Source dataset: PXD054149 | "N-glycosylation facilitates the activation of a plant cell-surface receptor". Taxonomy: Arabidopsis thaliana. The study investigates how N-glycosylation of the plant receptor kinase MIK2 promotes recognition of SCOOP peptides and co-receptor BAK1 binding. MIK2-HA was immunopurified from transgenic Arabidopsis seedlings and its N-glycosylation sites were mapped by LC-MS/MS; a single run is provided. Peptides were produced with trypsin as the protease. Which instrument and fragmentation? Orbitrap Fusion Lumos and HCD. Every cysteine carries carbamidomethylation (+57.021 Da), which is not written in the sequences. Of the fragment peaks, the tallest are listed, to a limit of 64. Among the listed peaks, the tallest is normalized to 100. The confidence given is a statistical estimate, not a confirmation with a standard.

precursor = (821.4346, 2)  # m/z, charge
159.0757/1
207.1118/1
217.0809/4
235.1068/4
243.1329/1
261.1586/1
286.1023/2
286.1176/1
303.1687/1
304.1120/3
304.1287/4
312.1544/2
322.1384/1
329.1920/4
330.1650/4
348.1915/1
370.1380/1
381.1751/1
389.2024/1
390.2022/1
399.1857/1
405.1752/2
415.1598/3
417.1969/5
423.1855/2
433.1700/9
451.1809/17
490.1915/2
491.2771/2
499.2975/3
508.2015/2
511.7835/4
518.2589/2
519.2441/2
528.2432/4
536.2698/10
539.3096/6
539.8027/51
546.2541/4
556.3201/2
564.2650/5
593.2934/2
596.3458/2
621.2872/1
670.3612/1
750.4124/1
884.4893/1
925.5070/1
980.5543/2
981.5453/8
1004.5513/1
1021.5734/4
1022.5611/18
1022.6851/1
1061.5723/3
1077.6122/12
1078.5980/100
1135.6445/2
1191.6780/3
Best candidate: unidentified
Measured neutral mass: 1640.855 Da